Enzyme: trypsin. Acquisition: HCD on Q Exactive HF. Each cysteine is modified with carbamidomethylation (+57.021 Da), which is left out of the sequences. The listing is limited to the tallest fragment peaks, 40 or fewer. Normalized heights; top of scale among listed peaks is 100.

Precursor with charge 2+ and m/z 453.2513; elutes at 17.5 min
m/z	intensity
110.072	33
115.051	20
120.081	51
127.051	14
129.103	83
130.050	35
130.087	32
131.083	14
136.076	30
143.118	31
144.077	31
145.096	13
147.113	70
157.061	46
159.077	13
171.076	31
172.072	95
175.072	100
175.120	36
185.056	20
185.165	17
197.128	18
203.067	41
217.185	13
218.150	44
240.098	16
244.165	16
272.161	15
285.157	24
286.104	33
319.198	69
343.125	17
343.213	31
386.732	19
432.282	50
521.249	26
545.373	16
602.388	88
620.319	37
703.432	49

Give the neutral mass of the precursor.
904.488 Da [(m/z − 1.00728) × 2].

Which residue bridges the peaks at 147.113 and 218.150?
Taking the difference yields 71.037, in agreement with alanine (A), residue mass 71.037.

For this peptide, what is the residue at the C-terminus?
K (lysine).

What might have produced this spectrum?
DSTGIITAK (99%)

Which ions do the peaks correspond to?
129.103 y_1-H2O, 130.087 y_1-NH3, 131.083 int. TG-CO, 147.113 y_1, 159.077 int. TG, 175.072 a_2, 185.056 b_2-H2O, 203.067 b_2, 218.150 y_2, 272.161 int. TGI, 286.104 b_3-H2O, 319.198 y_3, 343.125 b_4-H2O, 343.213 y_7-H2O^2, 386.732 y_8-H2O^2, 432.282 y_4, 545.373 y_5, 602.388 y_6, 703.432 y_7